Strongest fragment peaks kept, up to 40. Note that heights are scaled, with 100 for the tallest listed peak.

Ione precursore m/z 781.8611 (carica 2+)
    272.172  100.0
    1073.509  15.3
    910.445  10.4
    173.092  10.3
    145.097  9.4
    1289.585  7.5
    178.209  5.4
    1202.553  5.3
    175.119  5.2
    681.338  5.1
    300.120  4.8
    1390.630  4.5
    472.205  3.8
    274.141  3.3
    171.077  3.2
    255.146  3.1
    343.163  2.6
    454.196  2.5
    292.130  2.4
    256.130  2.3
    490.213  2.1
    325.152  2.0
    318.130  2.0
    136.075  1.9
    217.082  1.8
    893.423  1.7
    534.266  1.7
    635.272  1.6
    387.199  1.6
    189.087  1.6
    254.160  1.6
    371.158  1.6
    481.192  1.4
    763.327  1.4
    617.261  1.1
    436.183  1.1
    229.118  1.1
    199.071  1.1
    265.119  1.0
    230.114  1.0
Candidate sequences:
#1 TATSEYQTFFDPR (prob. 99%)
Modifications: none
Monoisotopic mass: 1561.7049 Da
Error: +1.8 ppm
Matched intensity: 93%
Cleavages seen: 10 of 12
Neutral mass: 1561.708 Da
Peaks accounted for:
    272.172  100.0 <y2>
    1073.509  15.3 <y8>
    910.445  10.4 <y7>
    173.092  10.3 <b2>
    145.097  9.4 <a2>
    1289.585  7.5 <y10>
    178.209  5.4 <none>
    1202.553  5.3 <y9>
    175.119  5.2 <y1>
    681.338  5.1 <y5>
    300.120  4.8 <internal TSE-H2O>
    1390.630  4.5 <y11>
    472.205  3.8 <b5-H2O>
    274.141  3.3 <b3>
    171.077  3.2 <internal TS-H2O>
    255.146  3.1 <y2-NH3>
    343.163  2.6 <b4-H2O>
    454.196  2.5 <none>
    292.130  2.4 <internal YQ>
    256.130  2.3 <b3-H2O>
    490.213  2.1 <b5>
    325.152  2.0 <none>
    318.130  2.0 <internal TSE>
    136.075  1.9 <Imm-Y>
    217.082  1.8 <internal SE>
    893.423  1.7 <y7-NH3>
    534.266  1.7 <y4>
    635.272  1.6 <b6-H2O>
    387.199  1.6 <y3>
    189.087  1.6 <internal TS>
    254.160  1.6 <y2-H2O>
    371.158  1.6 <none>
    481.192  1.4 <internal TSEY>
    763.327  1.4 <b7-H2O>
    617.261  1.1 <none>
    436.183  1.1 <none>
    229.118  1.1 <none>
    199.071  1.1 <internal SE-H2O>
    265.119  1.0 <none>
    230.114  1.0 <internal QT>

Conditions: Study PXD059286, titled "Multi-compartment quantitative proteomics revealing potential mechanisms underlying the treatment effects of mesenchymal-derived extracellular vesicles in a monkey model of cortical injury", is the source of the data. Biological source: Macaca mulatta. High Select depletion of abundant plasma proteins, detergent-cocktail extraction, precipitation and on-pellet trypsin digestion (SEPOD); nano-LC on 65 cm CSH C18 column, 180 min gradient, Orbitrap Fusion Lumos DDA, 240k MS1, HCD MS2 in Orbitrap. Recorded for this sample: material: depleted plasma; health: cortical injury of primary motor cortex; time: 14 days after injury (before second infusion). Protein digestion was performed with trypsin. Setup: Orbitrap Fusion Lumos, HCD.